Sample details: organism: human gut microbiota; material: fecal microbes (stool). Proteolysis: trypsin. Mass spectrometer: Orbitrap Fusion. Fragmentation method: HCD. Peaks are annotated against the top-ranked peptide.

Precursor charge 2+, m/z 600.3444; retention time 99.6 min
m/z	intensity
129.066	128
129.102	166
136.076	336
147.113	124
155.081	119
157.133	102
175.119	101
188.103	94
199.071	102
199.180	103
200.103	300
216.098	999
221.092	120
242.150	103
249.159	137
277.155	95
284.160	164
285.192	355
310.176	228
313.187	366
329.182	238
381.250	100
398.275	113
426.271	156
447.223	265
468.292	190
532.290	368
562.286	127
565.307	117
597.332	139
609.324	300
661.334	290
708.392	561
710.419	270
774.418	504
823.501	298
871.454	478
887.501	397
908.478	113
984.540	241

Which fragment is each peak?
  175.119 y1
  532.290 y4
  661.334 y5
  774.418 y6
  887.501 y7
  129.066 b2
  200.103 b3
  313.187 b4
  426.271 b5
  468.292 y4-CH4SO
  597.332 y5-CH4SO
  710.419 y6-CH4SO
  823.501 y7-CH4SO
  285.192 a4
  398.275 a5
  242.150 int GAI

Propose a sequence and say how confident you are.
AGAILLEPIM(ox)R (probable, 95%)

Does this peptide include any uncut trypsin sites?
Zero missed sites.

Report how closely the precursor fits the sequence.
By calculation the m/z is 600.3445, which means an error of -0.1 ppm.

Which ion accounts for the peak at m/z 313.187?
For m/z 313.187, the assignment is b4: the first 4 residues (AGAI), charge 1+.